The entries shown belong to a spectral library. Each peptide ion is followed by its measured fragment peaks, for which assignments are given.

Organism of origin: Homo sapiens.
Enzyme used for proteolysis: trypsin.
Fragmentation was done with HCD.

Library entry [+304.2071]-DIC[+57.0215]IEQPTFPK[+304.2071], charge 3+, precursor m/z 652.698
```text
m/z=120.081, I=33 (immonium F)
m/z=136.075, I=7
m/z=155.081, I=2
m/z=167.081, I=2
m/z=171.113, I=11 (internal-PT-CO)
m/z=175.119, I=3
m/z=181.097, I=22 (internal-PT-H2O)
m/z=199.107, I=9 (internal-PT)
m/z=209.092, I=5
m/z=215.139, I=2 (internal-IE-CO)
m/z=221.128, I=2
m/z=226.118, I=2 (internal-QP)
m/z=227.841, I=21
m/z=230.170, I=11
m/z=231.112, I=2
m/z=232.176, I=2
m/z=233.180, I=5
m/z=240.097, I=7 (internal-EQ-H2O)
m/z=243.134, I=5 (internal-IE)
m/z=258.108, I=4 (internal-EQ)
m/z=274.689, I=17 (y(2)(2+))
m/z=292.129, I=3
m/z=301.677, I=2
m/z=305.214, I=13 (cleaved tag)
m/z=309.155, I=3
m/z=310.140, I=2
m/z=323.224, I=9
m/z=328.165, I=6
m/z=347.181, I=4
m/z=348.224, I=5 (y(3)(2+))
m/z=358.219, I=4
m/z=363.084, I=3
m/z=388.287, I=7
m/z=420.240, I=35 (b(1))
m/z=440.282, I=4
m/z=447.272, I=4 (y(5)(2+))
m/z=451.318, I=33 (y(1))
m/z=461.304, I=2
m/z=502.298, I=4 (y(6)-H2O(2+))
m/z=505.328, I=5 (a(2))
m/z=522.355, I=2
m/z=532.341, I=3
m/z=533.324, I=31 (b(2))
m/z=547.369, I=3
m/z=548.371, I=100 (y(2))
m/z=550.352, I=5
m/z=564.403, I=4
m/z=598.386, I=2
m/z=602.345, I=22
m/z=603.905, I=2
m/z=665.359, I=11 (a(3))
m/z=693.354, I=72 (b(3))
m/z=695.439, I=13 (y(3))
m/z=715.429, I=3
m/z=778.442, I=6 (a(4))
m/z=796.486, I=5 (y(4))
m/z=806.436, I=24 (b(4))
m/z=875.529, I=2 (y(5)-H2O)
m/z=893.539, I=15 (y(5))
m/z=907.486, I=5 (a(5))
m/z=935.480, I=31 (b(5))
m/z=952.505, I=5
m/z=1035.542, I=5 (a(6))
m/z=1063.539, I=21 (b(6))
```
Confidence: high, 99%

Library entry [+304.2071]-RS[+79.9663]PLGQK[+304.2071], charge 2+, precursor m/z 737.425
```text
m/z=159.076, I=5
m/z=175.119, I=5
m/z=198.135, I=2
m/z=227.842, I=5
m/z=230.113, I=5
m/z=230.170, I=4
m/z=233.179, I=2
m/z=305.213, I=5 (cleaved tag)
m/z=385.255, I=3
m/z=388.286, I=3
m/z=388.717, I=13
m/z=419.292, I=5
m/z=444.287, I=2
m/z=451.318, I=4 (y(1))
m/z=461.314, I=6 (b(1))
m/z=513.308, I=3
m/z=530.335, I=22 (b(2)-H3PO4)
m/z=602.314, I=3
m/z=636.398, I=6 (y(3))
m/z=666.348, I=10
m/z=674.437, I=11
m/z=679.355, I=5
m/z=679.430, I=3
m/z=679.922, I=8
m/z=688.361, I=6
m/z=688.435, I=100 (precursor-H3PO4(2+))
m/z=697.366, I=5 (a(3))
m/z=697.440, I=46
m/z=728.417, I=4 (precursor-H2O(2+))
m/z=728.910, I=4 (precursor-NH3(2+))
m/z=759.399, I=3
m/z=776.425, I=5
m/z=846.534, I=17 (y(5))
m/z=915.561, I=3 (y(6)-H3PO4)
m/z=926.532, I=2
m/z=943.562, I=6
m/z=960.589, I=5
m/z=961.570, I=3
m/z=1146.697, I=2
m/z=1197.706, I=3
m/z=1202.716, I=2
m/z=1203.719, I=3
m/z=1213.737, I=3
m/z=1214.729, I=10
m/z=1215.725, I=11
m/z=1218.737, I=6
m/z=1219.739, I=8
m/z=1220.743, I=10
m/z=1232.739, I=5
m/z=1233.737, I=6
m/z=1236.746, I=4
m/z=1237.750, I=4
m/z=1238.753, I=5
m/z=1241.734, I=2
m/z=1242.725, I=3
m/z=1243.724, I=4
m/z=1244.730, I=4
m/z=1247.734, I=5
m/z=1250.743, I=3
m/z=1312.705, I=3
m/z=1313.700, I=4
m/z=1316.710, I=3
m/z=1318.720, I=3
m/z=1319.720, I=3
```
Confidence: high, 99%

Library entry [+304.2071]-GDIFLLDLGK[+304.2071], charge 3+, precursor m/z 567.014
```text
m/z=120.080, I=6 (immonium F)
m/z=136.061, I=2
m/z=136.070, I=2
m/z=136.075, I=90
m/z=143.118, I=2
m/z=166.061, I=2
m/z=169.097, I=2
m/z=171.112, I=2
m/z=175.118, I=2
m/z=183.113, I=2
m/z=187.107, I=10
m/z=194.647, I=3
m/z=199.144, I=2
m/z=201.123, I=24
m/z=207.112, I=2
m/z=215.102, I=2
m/z=216.168, I=8
m/z=227.841, I=20
m/z=229.118, I=14
m/z=230.170, I=11
m/z=232.176, I=3
m/z=233.180, I=7
m/z=251.102, I=5
m/z=272.710, I=76
m/z=275.175, I=2
m/z=279.097, I=17
m/z=286.708, I=10
m/z=305.088, I=2
m/z=305.213, I=30 (cleaved tag)
m/z=323.224, I=5
m/z=344.144, I=8
m/z=346.176, I=2
m/z=388.287, I=29
m/z=392.180, I=2
m/z=405.313, I=6
m/z=418.196, I=5
m/z=425.752, I=36
m/z=431.328, I=8
m/z=440.282, I=3
m/z=450.314, I=2
m/z=451.318, I=58 (y(1))
m/z=458.341, I=2
m/z=468.276, I=5
m/z=507.206, I=10
m/z=508.340, I=2 (y(2))
m/z=521.352, I=2
m/z=522.355, I=100
m/z=529.365, I=14
m/z=539.350, I=2
m/z=539.807, I=4
m/z=544.412, I=25
m/z=550.302, I=2
m/z=572.407, I=84
m/z=621.424, I=20 (y(3))
m/z=707.474, I=6
m/z=718.439, I=2 (y(4)-H2O)
m/z=735.470, I=21
m/z=736.447, I=26 (y(4))
m/z=849.535, I=2 (y(5))
m/z=850.443, I=2
m/z=850.496, I=70 (b(5))
m/z=963.582, I=3 (b(6))
m/z=964.560, I=3
m/z=1078.606, I=12 (b(7))
```
Confidence: high, 98%

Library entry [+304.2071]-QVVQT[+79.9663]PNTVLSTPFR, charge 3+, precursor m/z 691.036
```text
m/z=120.080, I=26 (immonium F)
m/z=153.102, I=6
m/z=167.081, I=11
m/z=175.119, I=18 (y(1))
m/z=181.097, I=7
m/z=184.108, I=6 (internal-PN-CO)
m/z=195.076, I=7
m/z=201.123, I=6 (internal-TV)
m/z=212.103, I=25 (internal-PN)
m/z=217.133, I=9 (internal-PF-CO)
m/z=227.839, I=10
m/z=230.170, I=6
m/z=245.128, I=6 (internal-PF)
m/z=264.134, I=9
m/z=295.139, I=22 (internal-PNT-H2O)
m/z=305.160, I=7 (y(2)-NH3)
m/z=305.214, I=10 (cleaved tag)
m/z=313.150, I=10 (internal-PNT)
m/z=332.203, I=5
m/z=367.198, I=5
m/z=402.213, I=27 (y(3)-NH3)
m/z=405.277, I=9 (a(1))
m/z=419.239, I=24 (y(3))
m/z=421.756, I=6
m/z=433.272, I=88 (b(1))
m/z=451.319, I=17
m/z=504.345, I=18 (a(2))
m/z=518.323, I=8
m/z=520.286, I=15 (y(4))
m/z=527.303, I=7
m/z=531.336, I=6
m/z=532.340, I=100 (b(2))
m/z=548.371, I=7
m/z=557.304, I=6 (y(10)-H2O(2+))
m/z=560.308, I=8
m/z=566.345, I=6
m/z=568.821, I=12
m/z=569.314, I=5
m/z=577.827, I=6
m/z=583.340, I=9
m/z=603.413, I=9 (a(3))
m/z=607.318, I=50 (y(5))
m/z=607.828, I=6 (y(11)-H3PO4(2+))
m/z=631.408, I=84 (b(3))
m/z=647.024, I=7
m/z=662.395, I=5
m/z=663.398, I=12
m/z=664.390, I=6
m/z=665.392, I=16
m/z=720.401, I=84 (y(6))
m/z=750.429, I=6
m/z=759.466, I=37 (b(4))
m/z=819.469, I=40 (y(7))
m/z=825.476, I=6
m/z=842.503, I=50 (b(5)-H3PO4)
m/z=920.517, I=36 (y(8))
m/z=1016.547, I=6 (y(9)-H2O)
m/z=1017.534, I=9 (y(9)-NH3)
m/z=1034.560, I=22 (y(9))
m/z=1113.602, I=7 (y(10)-H2O)
m/z=1114.588, I=10 (y(10)-NH3)
m/z=1131.612, I=29 (y(10))
m/z=1214.649, I=15 (y(11)-H3PO4)
m/z=1325.680, I=6
```
Confidence: high, 99%

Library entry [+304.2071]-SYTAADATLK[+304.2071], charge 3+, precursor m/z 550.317
```text
m/z=120.080, I=18
m/z=136.075, I=13 (immonium Y)
m/z=143.081, I=5 (internal-AA)
m/z=145.097, I=4 (internal-TA-CO)
m/z=155.081, I=5 (internal-TA-H2O)
m/z=155.162, I=4
m/z=159.076, I=5 (internal-AD-CO)
m/z=173.092, I=4 (internal-TA)
m/z=173.128, I=6
m/z=175.119, I=16
m/z=187.071, I=6 (internal-AD)
m/z=187.144, I=7
m/z=197.128, I=4
m/z=199.144, I=21
m/z=201.123, I=6
m/z=209.128, I=13
m/z=226.155, I=4
m/z=227.139, I=9
m/z=227.838, I=4
m/z=227.845, I=6
m/z=230.170, I=25
m/z=232.176, I=4
m/z=233.180, I=11
m/z=254.149, I=4
m/z=258.108, I=7 (internal-AAD)
m/z=270.108, I=4
m/z=305.213, I=27 (cleaved tag)
m/z=319.677, I=8
m/z=323.224, I=14
m/z=355.195, I=10
m/z=356.193, I=5
m/z=364.201, I=5
m/z=373.219, I=9
m/z=388.287, I=14
m/z=392.246, I=14 (b(1))
m/z=399.719, I=5
m/z=420.240, I=5
m/z=451.318, I=100 (y(1))
m/z=461.302, I=4
m/z=486.302, I=4
m/z=517.655, I=5
m/z=520.340, I=4
m/z=522.307, I=5
m/z=555.308, I=18 (b(2))
m/z=564.402, I=34 (y(2))
m/z=612.329, I=4
m/z=614.359, I=8
m/z=619.390, I=5
m/z=628.360, I=4 (a(3))
m/z=638.346, I=24 (b(3)-H2O)
m/z=656.355, I=31 (b(3))
m/z=661.454, I=8
m/z=665.450, I=14 (y(3))
m/z=697.397, I=13
m/z=699.396, I=4 (a(4))
m/z=709.382, I=4 (b(4)-H2O)
m/z=727.392, I=31 (b(4))
m/z=761.396, I=7
m/z=794.366, I=4
m/z=798.430, I=11 (b(5))
m/z=810.481, I=20
m/z=874.479, I=8
m/z=913.455, I=23 (b(6))
m/z=1067.532, I=4 (b(8)-H2O)
```
Confidence: high, 99%

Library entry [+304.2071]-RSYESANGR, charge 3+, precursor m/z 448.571
```text
m/z=136.075, I=100 (immonium Y)
m/z=136.087, I=41
m/z=147.055, I=51
m/z=149.023, I=87
m/z=158.092, I=39 (y(1)-NH3)
m/z=167.034, I=11
m/z=172.071, I=7
m/z=175.119, I=81 (y(1))
m/z=183.076, I=7
m/z=195.076, I=7
m/z=215.114, I=8 (y(2)-NH3)
m/z=216.098, I=16
m/z=223.107, I=17
m/z=223.155, I=7
m/z=227.842, I=34
m/z=232.140, I=10 (y(2))
m/z=260.680, I=8
m/z=265.129, I=8
m/z=274.677, I=7 (b(2)(2+))
m/z=288.203, I=12
m/z=289.162, I=7
m/z=305.214, I=8 (cleaved tag)
m/z=312.130, I=11
m/z=317.135, I=7
m/z=323.225, I=7
m/z=329.156, I=14 (y(3)-NH3)
m/z=346.184, I=10 (y(3))
m/z=379.172, I=10
m/z=403.203, I=10
m/z=416.751, I=26
m/z=417.219, I=14 (y(4))
m/z=425.261, I=17
m/z=427.210, I=7
m/z=437.496, I=7
m/z=442.567, I=10 (precursor-H2O(3+))
m/z=444.287, I=18
m/z=464.247, I=8 (b(5)(2+))
m/z=504.251, I=59 (y(5))
m/z=531.320, I=23 (b(2)-NH3)
m/z=542.234, I=11
m/z=554.302, I=24
m/z=556.784, I=14 (b(7)(2+))
m/z=583.770, I=9
m/z=584.270, I=10
m/z=586.280, I=10
m/z=591.283, I=8
m/z=591.783, I=35
m/z=592.283, I=55
m/z=593.788, I=30
m/z=594.290, I=48
m/z=594.792, I=63
m/z=605.779, I=8
m/z=608.286, I=8
m/z=615.283, I=13 (y(6)-H2O)
m/z=633.293, I=18 (y(6))
m/z=637.339, I=24
m/z=671.357, I=8
m/z=694.386, I=8 (b(3)-NH3)
m/z=701.337, I=9
m/z=738.386, I=15
m/z=796.355, I=20 (y(7))
m/z=883.388, I=44 (y(8))
m/z=901.449, I=10
m/z=965.447, I=7
```
Confidence: high, 99%